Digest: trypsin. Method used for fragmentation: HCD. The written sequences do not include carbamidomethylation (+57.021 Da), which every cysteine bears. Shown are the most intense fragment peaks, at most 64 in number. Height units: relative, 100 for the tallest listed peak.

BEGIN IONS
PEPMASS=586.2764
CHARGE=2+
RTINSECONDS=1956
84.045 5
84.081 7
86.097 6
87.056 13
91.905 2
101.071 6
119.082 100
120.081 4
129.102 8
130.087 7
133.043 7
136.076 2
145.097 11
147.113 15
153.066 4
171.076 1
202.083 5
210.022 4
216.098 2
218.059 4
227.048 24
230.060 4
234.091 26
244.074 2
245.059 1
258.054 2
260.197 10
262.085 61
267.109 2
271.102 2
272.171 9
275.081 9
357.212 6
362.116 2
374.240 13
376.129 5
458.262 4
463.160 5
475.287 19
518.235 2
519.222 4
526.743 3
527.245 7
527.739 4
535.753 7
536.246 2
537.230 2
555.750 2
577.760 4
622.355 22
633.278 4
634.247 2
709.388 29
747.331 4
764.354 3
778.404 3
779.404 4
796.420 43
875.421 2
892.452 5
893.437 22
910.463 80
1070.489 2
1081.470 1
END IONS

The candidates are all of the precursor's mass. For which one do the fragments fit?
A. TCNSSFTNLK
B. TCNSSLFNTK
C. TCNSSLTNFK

Candidate A, TCNSSFTNLK.

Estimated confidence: 0.99
Fragment annotation:
84.081  K-NH3 immonium
86.097  L/I immonium
87.056  N immonium
120.081  F immonium
129.102  y1-H2O
130.087  y1-NH3
133.043  C(cam) immonium
147.113  y1
202.083  int NS
216.098  int TN
234.091  a2
244.074  b2-H2O
260.197  y2
262.085  b2
275.081  int CN
357.212  y3-NH3
362.116  int CNS
374.240  y3
376.129  b3
458.262  y4-NH3
463.160  b4
475.287  y4
526.743  y9-H2O 2+
535.753  y9 2+
577.760  parent-NH3 2+
622.355  y5
709.388  y6
778.404  y7-H2O
796.420  y7
892.452  y8-H2O
893.437  y8-NH3
910.463  y8
1070.489  y9